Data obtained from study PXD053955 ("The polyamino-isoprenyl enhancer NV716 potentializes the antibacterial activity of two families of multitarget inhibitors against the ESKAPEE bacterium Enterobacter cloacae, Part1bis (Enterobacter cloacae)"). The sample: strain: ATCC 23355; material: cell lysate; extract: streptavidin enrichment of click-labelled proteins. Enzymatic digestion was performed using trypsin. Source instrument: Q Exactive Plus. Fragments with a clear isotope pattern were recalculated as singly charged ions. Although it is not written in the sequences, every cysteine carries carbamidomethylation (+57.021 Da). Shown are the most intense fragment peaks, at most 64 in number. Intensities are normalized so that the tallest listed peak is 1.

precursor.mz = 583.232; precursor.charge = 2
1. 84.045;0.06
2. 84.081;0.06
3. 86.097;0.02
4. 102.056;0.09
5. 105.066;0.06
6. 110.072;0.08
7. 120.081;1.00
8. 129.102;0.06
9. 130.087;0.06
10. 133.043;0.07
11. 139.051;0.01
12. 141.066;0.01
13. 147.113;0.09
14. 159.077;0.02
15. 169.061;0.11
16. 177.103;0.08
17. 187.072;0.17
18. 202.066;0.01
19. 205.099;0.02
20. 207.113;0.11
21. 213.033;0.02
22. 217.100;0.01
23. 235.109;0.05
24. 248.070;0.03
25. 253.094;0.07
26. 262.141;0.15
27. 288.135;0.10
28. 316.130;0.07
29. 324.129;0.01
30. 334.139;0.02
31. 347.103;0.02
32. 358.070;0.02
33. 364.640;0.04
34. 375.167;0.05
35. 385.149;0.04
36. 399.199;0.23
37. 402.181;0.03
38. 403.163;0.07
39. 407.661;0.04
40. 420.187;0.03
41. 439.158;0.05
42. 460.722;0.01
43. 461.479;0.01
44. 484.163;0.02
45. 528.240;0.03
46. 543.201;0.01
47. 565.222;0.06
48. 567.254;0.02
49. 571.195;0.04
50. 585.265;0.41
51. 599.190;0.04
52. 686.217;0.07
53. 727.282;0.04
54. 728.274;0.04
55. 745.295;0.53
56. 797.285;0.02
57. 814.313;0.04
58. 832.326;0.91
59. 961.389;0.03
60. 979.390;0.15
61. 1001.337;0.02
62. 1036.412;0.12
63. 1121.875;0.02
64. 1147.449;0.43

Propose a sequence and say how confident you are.
EGFSCGEHDK 99%

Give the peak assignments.
ion	m/z
y1 +K	147.113
y2 +D	262.141
y3 +H	399.199
y4 +E	528.240
y5 +G	585.265
y6 +C	745.295
y7 +S	832.326
y8 +F	979.390
y9 +G	1036.412
b2 +EG	187.072
b3 +F	334.139
y1-18	129.102
y1-17	130.087
y5-18	567.254
y6-18	727.282
y6-17	728.274
y6-17(2+)	364.640
y7-18	814.313
y7-18(2+)	407.661
y8-18	961.389
b2-18	169.061
b3-18	316.130
b4-18	403.163
b9-18	1001.337
a1	102.056
a2	159.077
int. GF-28	177.103
int. GF	205.099
int. FS-28	207.113
int. FS-18	217.100
int. FS	235.109
int. SC	248.070
int. HD	253.094
int. GEH	324.129
int. CGE	347.103
int. GEHD	439.158
int. CGEH	484.163
imm. E-18	84.045
imm. K-17	84.081
imm. H	110.072
imm. F	120.081
imm. C(cam)	133.043

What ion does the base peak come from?
The annotation at m/z 120.081 is imm. F, which stands for the immonium ion of phenylalanine.